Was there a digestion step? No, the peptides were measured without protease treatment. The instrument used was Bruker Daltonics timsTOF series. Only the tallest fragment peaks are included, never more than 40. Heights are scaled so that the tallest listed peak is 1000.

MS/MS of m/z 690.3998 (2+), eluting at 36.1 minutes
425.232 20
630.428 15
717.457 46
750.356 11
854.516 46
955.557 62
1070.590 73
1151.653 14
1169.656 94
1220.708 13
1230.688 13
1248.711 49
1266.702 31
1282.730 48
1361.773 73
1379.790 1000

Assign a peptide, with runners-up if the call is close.
* PLVDTHSKRTLL, secure

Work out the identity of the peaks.
1379.79 is prec, 1169.66 is y10, 1070.59 is y9, 955.56 is y8, 1248.71 is b11, 1282.73 is y11, 854.52 is y7, 717.46 is y6, 425.23 is b4, 630.43 is y5, 1151.65 is y10-18, 1230.69 is b11-18, 1220.71 is a11, 750.36 is b7

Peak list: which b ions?
b4, b7 and b11.